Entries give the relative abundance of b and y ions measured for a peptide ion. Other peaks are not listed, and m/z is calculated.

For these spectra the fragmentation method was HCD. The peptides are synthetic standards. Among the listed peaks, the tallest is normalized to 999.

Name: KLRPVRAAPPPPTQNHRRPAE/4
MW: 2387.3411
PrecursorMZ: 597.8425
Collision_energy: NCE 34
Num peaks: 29
148.060 999 y1
219.098 34 y2
298.199 40 b8+++
314.680 17 y5++
316.150 102 y3
330.550 317 b9+++
362.901 68 b10+++
375.758 264 b6++
383.209 47 y6++
398.287 72 b3
411.277 72 b7++
434.894 56 y11+++
446.796 301 b8++
467.244 82 y12+++
472.251 43 y4
495.322 75 b9++
499.595 216 y13+++
504.260 21 y8++
543.848 30 b10++
603.310 50 y10++
639.706 39 b17+++
651.837 165 y11++
664.361 212 y18+++
691.740 53 b18+++
700.363 293 y12++
748.889 413 y13++
784.408 75 y14++
812.476 43 b15++
819.927 108 y15++

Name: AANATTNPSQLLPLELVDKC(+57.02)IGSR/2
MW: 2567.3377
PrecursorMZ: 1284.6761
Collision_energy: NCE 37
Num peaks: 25
143.081 49 b2
175.119 91 y1
257.124 320 b3
262.151 32 y2
319.172 120 y3
328.162 186 b4
429.209 83 b5
432.257 95 y4
530.257 36 b6
592.287 140 y5
644.300 67 b7
693.874 35 y12++
720.382 978 y6
741.353 16 b8
835.409 176 y7
934.477 93 y8
1047.562 175 y9
1069.527 31 b11
1176.604 71 y10
1289.688 47 y11
1386.741 999 y12
1499.825 222 y13
1612.909 120 y14
1828.000 55 y16
1925.052 161 y17

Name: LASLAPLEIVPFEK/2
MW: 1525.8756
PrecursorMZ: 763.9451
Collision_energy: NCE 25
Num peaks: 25
147.113 15 y1
185.128 79 b2
272.160 149 b3
276.155 9 y2
385.245 125 b4
423.224 8 y3
456.282 284 b5
520.277 295 y4
536.308 217 y9++
553.334 21 b6
571.826 83 y10++
619.345 49 y5
666.419 10 b7
671.884 28 y12++
732.429 44 y6
795.461 12 b8
861.472 45 y7
908.545 17 b9
974.556 37 y8
1007.614 36 b10
1071.609 999 y9
1142.646 207 y10
1255.730 29 y11
1342.762 60 y12
1413.799 12 y13

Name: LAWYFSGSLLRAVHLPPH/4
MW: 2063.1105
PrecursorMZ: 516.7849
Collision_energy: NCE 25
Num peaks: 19
156.077 128 y1
185.128 405 b2
253.130 80 y2
300.666 41 y5++
350.182 500 y3
371.208 140 b3
432.923 66 y12+++
461.933 155 y13+++
463.266 75 y4
510.956 605 y14+++
565.311 478 y15+++
576.854 25 y10++
600.325 21 y5
627.337 544 y16+++
648.880 208 y12++
651.016 262 y17+++
692.396 807 y13++
765.931 999 y14++
847.462 599 y15++

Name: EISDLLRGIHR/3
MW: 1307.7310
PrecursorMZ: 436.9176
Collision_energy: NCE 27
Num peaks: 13
156.593 3 y2++
175.119 39 y1
213.135 1 y3++
241.645 1 y4++
243.134 10 b2
312.178 9 y2
319.696 43 y5++
376.238 102 y6++
432.780 226 y7++
482.283 25 y4
490.293 191 y8++
533.809 999 y9++
590.352 26 y10++

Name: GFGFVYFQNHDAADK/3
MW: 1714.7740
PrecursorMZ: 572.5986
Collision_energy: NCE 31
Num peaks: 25
147.113 205 y1
205.097 991 b2
262.119 352 b3
262.140 103 y2
328.654 19 y6++
333.177 105 y3
385.675 24 y7++
404.214 193 y4
409.187 72 b4
449.704 75 y8++
508.255 24 b5
519.241 165 y5
523.239 505 y9++
604.770 999 y10++
654.304 542 y11++
656.300 196 y6
727.828 121 b13++
727.839 121 y12++
756.349 467 y13++
770.343 340 y7
785.341 12 b14++
898.401 270 y8
1045.470 483 y9
1208.533 321 y10
1307.601 47 y11

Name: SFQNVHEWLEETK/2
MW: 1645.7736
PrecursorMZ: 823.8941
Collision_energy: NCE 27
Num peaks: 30
147.113 183 y1
235.108 177 b2
248.160 561 y2
363.166 170 b3
377.203 195 y3
477.209 283 b4
506.246 237 y4
536.259 41 y8++
576.278 276 b5
585.793 35 y9++
619.330 177 y5
635.796 38 b10++
642.815 104 y10++
700.318 32 b11++
706.844 410 y11++
713.337 239 b6
750.841 59 b12++
780.378 159 y12++
805.409 377 y6
842.379 266 b7
934.452 350 y7
1028.458 183 b8
1071.510 999 y8
1141.542 198 b9
1170.579 175 y9
1270.585 235 b10
1284.622 306 y10
1399.628 247 b11
1412.680 71 y11
1500.675 80 b12

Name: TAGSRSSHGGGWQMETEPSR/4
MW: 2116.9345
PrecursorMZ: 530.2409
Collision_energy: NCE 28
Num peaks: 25
173.092 26 b2
175.119 26 y1
180.106 54 y3++
262.151 25 y2
295.151 35 y5++
359.204 512 y3
381.176 30 b12+++
392.688 17 b8++
421.199 18 b9++
423.862 123 b13+++
425.192 19 y7++
478.221 63 b11++
488.246 155 y4
544.239 28 b16+++
571.260 282 b12++
589.294 686 y5
635.290 999 b13++
649.291 35 y18+++
700.810 249 b14++
718.337 309 y6
765.331 110 b15++
784.370 29 b8
815.855 15 b16++
849.377 121 y7
1141.513 16 b12

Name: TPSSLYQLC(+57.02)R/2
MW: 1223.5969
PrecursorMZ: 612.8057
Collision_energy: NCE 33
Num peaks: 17
175.119 517 y1
199.108 509 b2
286.140 148 b3
335.150 182 y2
373.172 133 b4
426.723 39 y6++
448.234 261 y3
486.256 84 b5
562.282 682 y9++
576.292 403 y4
739.356 999 y5
777.378 42 b7
852.440 355 y6
890.462 68 b8
939.472 496 y7
1026.504 782 y8
1123.556 84 y9

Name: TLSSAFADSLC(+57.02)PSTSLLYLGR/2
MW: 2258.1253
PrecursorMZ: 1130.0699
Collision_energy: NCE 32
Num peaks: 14
175.119 150 y1
215.139 223 b2
232.140 157 y2
345.224 208 y3
508.288 252 y4
621.372 85 y5
1009.568 75 y9
1106.620 999 y10
1266.651 738 y11
1379.735 187 y12
1466.767 344 y13
1581.794 356 y14
1652.831 267 y15
1799.900 113 y16

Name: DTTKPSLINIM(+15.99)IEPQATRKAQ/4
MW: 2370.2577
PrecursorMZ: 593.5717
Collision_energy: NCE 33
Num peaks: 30
147.076 249 y1
217.082 147 b2
218.114 43 y2
346.208 34 y3
401.730 27 y7++
428.742 15 b8++
430.227 39 y11+++
446.225 34 b4
450.257 999 y8++
467.922 100 y12+++
485.764 50 b9++
502.310 32 y4
514.778 213 y9++
571.320 440 y10++
603.357 88 y5
630.309 90 b6
644.838 657 y11++
674.394 159 y6
701.380 238 y12++
743.393 650 b7
758.401 213 y13++
785.413 31 b14++
802.453 65 y7
856.477 185 b8
899.506 844 y8
963.527 27 y17++
970.520 238 b9
1028.548 154 y9
1083.604 20 b10
1141.632 96 y10

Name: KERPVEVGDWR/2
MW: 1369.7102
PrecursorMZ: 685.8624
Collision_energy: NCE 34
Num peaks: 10
175.119 157 y1
361.198 999 y2
414.246 99 b3
505.767 22 b9++
557.294 51 y9++
610.367 18 b5
632.315 42 y5
739.410 39 b6
957.479 108 y8
1010.527 478 b9

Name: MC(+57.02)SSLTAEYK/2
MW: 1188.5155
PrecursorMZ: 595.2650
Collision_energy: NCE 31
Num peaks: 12
147.113 105 y1
292.078 308 b2
310.176 218 y2
379.110 47 b3
439.219 88 y3
510.256 143 y4
529.745 114 y9++
611.304 268 y5
724.388 139 y6
811.420 287 y7
898.452 999 y8
1058.482 331 y9